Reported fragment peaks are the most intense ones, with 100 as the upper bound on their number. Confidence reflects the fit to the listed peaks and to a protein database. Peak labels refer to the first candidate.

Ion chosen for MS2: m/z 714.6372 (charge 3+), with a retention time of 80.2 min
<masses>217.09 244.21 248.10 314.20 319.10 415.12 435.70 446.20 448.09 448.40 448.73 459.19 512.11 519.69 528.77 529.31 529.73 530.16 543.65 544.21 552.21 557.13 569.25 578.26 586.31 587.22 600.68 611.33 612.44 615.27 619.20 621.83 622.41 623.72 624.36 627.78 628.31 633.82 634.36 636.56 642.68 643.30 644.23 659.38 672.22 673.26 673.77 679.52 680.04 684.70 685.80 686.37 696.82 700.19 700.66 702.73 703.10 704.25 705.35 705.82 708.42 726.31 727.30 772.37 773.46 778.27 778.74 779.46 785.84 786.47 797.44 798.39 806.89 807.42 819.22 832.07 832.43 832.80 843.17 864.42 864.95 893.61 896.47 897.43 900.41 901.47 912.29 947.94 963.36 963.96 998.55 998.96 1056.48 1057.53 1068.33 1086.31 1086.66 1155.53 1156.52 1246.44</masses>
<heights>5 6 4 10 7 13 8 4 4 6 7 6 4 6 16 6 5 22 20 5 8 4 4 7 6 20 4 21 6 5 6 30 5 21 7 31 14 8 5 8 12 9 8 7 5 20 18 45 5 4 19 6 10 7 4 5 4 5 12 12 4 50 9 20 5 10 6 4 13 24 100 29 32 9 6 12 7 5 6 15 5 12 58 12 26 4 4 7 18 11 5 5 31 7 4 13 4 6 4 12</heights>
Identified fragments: 248.10 [y(2) +TK], 448.40 [y(4) +EA], 611.33 [y(5) +Y], 726.31 [y(6) +D], 797.44 [y(7) +A], 896.47 [y(8) +V], 448.73 [y(8)^2], 1056.48 [y(9) +C(+57.02)], 528.77 [y(9)^2], 621.83 [y(10)^2 +W], 685.80 [y(11)^2 +Q], 778.27 [y(13)^2 +GQ], 806.89 [y(14)^2 +G], 864.42 [y(15)^2 +D], 963.36 [y(17)^2 +PT], 217.09 [b(2) +TD], 314.20 [b(3) +P], 415.12 [b(4) +T], 530.16 [b(5) +D], 587.22 [b(6) +G], 772.37 [b(8) +GQ], 900.41 [b(9) +Q], 543.65 [b(10)^2 +W], 1246.44 [b(11) +C(+57.02)], 623.72 [b(11)^2], 673.26 [b(12)^2 +V], 947.94 [b(17)^2], 998.55 [b(18)^2 +T], 569.25 [b(6)-H2O], 612.44 [y(5) iso1], 727.30 [y(6) iso1], 773.46 [b(8) iso1], 798.39 [y(7) iso1], 897.43 [y(8) iso1], 901.47 [b(9) iso1], 1057.53 [y(9) iso1]
Best candidate: TDPTDGGQQWC(+57.02)VADYEATK
Conf.: 0.99
Modified residues: carbamidomethylation on C11
Chemical formula: C90H132N24O35S
Error: -5.1 ppm
Bond coverage: 15 of 18
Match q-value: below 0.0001
From protein: Plasma membrane ATPase (AB1Y20_014485, A0AB34IDV0)
Location: 434-452
Species: Prymnesium parvum
Precursor neutral mass: 2140.890 Da
Residues whose order the peaks leave open: T1-D2, G7-Q8, E16-A17

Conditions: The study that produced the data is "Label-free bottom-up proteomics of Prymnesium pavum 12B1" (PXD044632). The sample under study is from Prymnesium parvum. Conditions of this sample: strain: 12B1; material: lyophilized cell pellet; extract: tryptic peptides (urea/SDS lysate). Protein cleavage by trypsin. Acquisition: CID on Orbitrap Fusion. Fragment masses are of low resolution, good to about 0.5 m/z.